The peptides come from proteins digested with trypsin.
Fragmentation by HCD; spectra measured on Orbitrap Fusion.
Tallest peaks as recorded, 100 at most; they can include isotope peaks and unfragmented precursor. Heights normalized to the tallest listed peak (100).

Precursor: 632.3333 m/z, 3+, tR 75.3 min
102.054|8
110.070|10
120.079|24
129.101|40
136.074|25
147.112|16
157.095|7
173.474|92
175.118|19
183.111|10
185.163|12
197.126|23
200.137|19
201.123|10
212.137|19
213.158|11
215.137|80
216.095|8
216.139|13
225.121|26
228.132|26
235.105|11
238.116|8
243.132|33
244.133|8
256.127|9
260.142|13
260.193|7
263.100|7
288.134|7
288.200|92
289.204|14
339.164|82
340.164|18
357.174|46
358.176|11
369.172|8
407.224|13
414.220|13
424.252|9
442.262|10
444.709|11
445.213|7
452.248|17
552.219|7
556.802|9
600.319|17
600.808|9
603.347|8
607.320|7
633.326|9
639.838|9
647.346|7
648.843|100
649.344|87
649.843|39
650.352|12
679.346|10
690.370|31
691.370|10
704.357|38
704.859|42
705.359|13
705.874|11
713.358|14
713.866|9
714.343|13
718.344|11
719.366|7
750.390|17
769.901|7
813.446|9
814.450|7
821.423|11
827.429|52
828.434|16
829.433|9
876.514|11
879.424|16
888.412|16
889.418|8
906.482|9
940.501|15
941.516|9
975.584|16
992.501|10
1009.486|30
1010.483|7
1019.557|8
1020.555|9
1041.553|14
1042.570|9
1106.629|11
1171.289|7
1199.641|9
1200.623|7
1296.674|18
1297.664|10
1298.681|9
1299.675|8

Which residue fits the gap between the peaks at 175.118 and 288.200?
Between the peaks lies a gap of 113.082, matching leucine or isoleucine (L/I), for which the residue mass is 113.084.

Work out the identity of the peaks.
102.054 -> a1, 110.070 -> immonium H, 175.118 -> y1, 183.111 -> int. SL-18, 200.137 -> int. LN-28, 201.123 -> int. SL, 215.137 -> a2, 216.139 -> a2 M+1, 225.121 -> b2-18, 228.132 -> int. LN, 238.116 -> int. PSA-18, 243.132 -> b2, 244.133 -> b2 M+1, 256.127 -> int. PSA, 288.200 -> y2, 289.204 -> y2 M+1, 339.164 -> b3-18, 340.164 -> b3-18 M+1, 357.174 -> b3, 358.176 -> b3 M+1, 414.220 -> y7^2, 452.248 -> b4-18, 556.802 -> y10^2, 600.319 -> y11^2, 603.347 -> y5, 639.838 -> y12-18^2, 648.843 -> y12^2, 649.344 -> y12^2 M+1, 649.843 -> y12^2 M+2, 690.370 -> y6, 691.370 -> y6 M+1, 704.357 -> y13-18^2, 704.859 -> y13-17^2, 705.359 -> y13-17^2 M+1, 713.358 -> y13^2, 769.901 -> y14^2, 827.429 -> y7, 828.434 -> y7 M+1, 829.433 -> y7 M+2, 940.501 -> y8, 1041.553 -> y9, 1199.641 -> y11, 1296.674 -> y12

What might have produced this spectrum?
- ELNLEPSATLHSLSDLR: 0.99

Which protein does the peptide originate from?
Tenascin (H4Q32_003375, A0ABQ8MQB5), residues 2034 to 2050; the same sequence is also encoded elsewhere (other genes: 2).

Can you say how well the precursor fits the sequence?
The deviation from the calculated m/z of 632.3338 is -0.8 ppm.